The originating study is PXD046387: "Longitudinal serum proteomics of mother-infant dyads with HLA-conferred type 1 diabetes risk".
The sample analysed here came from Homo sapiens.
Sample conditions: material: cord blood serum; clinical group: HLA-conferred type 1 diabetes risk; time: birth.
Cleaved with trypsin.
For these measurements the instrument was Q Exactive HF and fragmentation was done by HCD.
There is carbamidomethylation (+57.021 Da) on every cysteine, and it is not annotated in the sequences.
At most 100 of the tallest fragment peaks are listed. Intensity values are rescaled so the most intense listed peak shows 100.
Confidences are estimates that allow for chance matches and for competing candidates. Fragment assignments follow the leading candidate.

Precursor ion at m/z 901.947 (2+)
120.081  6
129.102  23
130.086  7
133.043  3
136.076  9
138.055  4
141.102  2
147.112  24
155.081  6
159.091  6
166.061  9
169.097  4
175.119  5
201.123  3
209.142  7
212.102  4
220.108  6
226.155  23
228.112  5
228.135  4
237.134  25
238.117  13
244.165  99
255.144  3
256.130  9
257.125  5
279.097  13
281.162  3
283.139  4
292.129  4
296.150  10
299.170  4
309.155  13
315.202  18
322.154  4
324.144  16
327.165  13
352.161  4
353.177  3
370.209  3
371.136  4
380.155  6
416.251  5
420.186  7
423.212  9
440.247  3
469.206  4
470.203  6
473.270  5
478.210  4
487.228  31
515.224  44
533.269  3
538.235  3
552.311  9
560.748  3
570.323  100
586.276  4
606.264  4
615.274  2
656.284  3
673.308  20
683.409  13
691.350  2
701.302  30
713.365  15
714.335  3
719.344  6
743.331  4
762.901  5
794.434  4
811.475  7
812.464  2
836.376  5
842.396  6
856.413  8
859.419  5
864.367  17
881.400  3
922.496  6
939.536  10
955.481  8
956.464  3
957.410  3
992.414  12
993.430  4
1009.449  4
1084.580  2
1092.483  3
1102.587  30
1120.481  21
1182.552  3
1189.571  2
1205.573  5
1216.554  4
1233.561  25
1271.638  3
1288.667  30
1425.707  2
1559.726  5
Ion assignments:
147.112	y1 +K
244.165	y2 +P
315.202	y3 +A
416.251	y4 +T
473.270	y5 +G
570.323	y6 +P
683.409	y7 +L
1102.587	y10 +YQQ
1288.667	y11 +W
713.365	y12++ +H
762.901	y13++ +V
279.097	b2 +YD
515.224	b4 +VH
701.302	b5 +W
864.367	b6 +Y
1120.481	b8 +QQ
560.748	b8++
1233.561	b9 +L
1559.726	b13
129.102	y1-H2O
130.086	y1-NH3
226.155	y2-H2O
552.311	y6-H2O
794.434	y8-NH3
922.496	y9-NH3
1084.580	y10-H2O
1271.638	y11-NH3
487.228	a4
673.308	a5
836.376	a6
1092.483	a8
1205.573	a9
141.102	AP-CO internal
155.081	PG internal
169.097	AP internal
209.142	VH-CO internal
237.134	VH internal
238.117	PGT-H2O internal
256.130	PGT internal
257.125	QQ internal
292.129	YQ internal
296.150	HW-CO internal
324.144	HW internal
327.165	PGTA internal
352.161	DVH internal
370.209	QQL internal
420.186	YQQ internal
423.212	VHW internal
478.210	WYQ internal
533.269	YQQL internal
586.276	VHWY internal
606.264	WYQQ internal
136.076	imm(Y)
159.091	imm(W)
Candidate peptides:
  YDVHWYQQLPGTAPK	0.99
PTMs: none
Elemental formula: C85H119N21O23
Theoretical neutral mass: 1801.8788 Da
Matched intensity: 79%
Backbone bonds with an ion: 12 of 14
Protein's organism: Homo sapiens
Specificity: one end was not made by the enzyme